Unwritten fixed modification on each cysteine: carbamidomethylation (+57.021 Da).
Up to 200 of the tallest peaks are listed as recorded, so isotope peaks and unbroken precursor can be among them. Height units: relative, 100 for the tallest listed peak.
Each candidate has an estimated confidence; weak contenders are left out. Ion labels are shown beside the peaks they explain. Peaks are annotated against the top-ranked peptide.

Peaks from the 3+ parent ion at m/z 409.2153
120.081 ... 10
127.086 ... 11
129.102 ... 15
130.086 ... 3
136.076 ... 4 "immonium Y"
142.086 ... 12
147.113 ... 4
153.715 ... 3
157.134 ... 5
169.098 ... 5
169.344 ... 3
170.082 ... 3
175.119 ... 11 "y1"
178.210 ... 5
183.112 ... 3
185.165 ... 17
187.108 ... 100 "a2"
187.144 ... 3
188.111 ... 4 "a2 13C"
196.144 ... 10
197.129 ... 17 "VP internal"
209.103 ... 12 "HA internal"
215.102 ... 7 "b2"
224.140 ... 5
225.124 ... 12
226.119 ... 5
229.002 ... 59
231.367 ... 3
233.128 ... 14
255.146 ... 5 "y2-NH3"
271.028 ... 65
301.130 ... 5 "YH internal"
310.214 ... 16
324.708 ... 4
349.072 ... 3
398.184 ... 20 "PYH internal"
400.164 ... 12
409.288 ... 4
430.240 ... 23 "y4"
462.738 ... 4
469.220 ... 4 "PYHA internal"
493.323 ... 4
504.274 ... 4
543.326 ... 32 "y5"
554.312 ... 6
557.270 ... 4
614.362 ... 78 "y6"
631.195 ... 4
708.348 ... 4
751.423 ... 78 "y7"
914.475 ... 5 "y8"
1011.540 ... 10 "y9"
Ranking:
1) DVPYHAIASPR (99%)
PTMs: none
Mass error: -0.9 ppm
Bonds covered: 7 of 10
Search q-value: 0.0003
Measured neutral mass: 1224.624 Da

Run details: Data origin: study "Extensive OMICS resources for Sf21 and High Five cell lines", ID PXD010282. Species listed for the study: Spodoptera frugiperda and Trichoplusia ni. Conditions of this sample: strain: High Five; material: cells; extract: tryptic peptides, high pH reversed-phase prefractionated; method: MaxQuant Andromeda peak list, HCD FTMS. The enzyme used for digestion was trypsin. The peak lists were processed by MaxQuant, which moves fragments of known charge to their 1+ m/z.